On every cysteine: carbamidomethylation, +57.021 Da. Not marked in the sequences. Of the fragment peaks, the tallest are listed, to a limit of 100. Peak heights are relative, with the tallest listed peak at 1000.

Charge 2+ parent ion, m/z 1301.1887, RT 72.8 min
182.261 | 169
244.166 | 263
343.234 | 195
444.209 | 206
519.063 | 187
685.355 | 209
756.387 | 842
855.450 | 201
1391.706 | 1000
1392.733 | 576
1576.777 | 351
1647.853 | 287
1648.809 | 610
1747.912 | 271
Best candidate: VTDGGIAAAVVANAPVTEDNFFVVPK (strong, 90%)
Molecular formula: C118H185N29O37 | Matched intensity: 62% | Bonds covered: 8 of 25 | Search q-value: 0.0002 | Protein match: Aspartyl/glutamyl-tRNA(Asn/Gln) amidotransferase subunit C (gatC, Q577Z4) | Location: 67-92 | Stretches of unproven order: V1-A8, N13-A14, P15-V23, P25-K26
Ions assigned:
1391.71 y12
756.39 b9
1576.78 y14
1647.85 y15
244.17 y2
685.36 b8
855.45 b10
343.23 y3

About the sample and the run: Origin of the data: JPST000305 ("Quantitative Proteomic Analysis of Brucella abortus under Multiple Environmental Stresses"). The material is from Brucella abortus. Experimental condition: strain: 104-M; material: cells. Peptides were generated by digestion with trypsin. Which instrument? Q Exactive.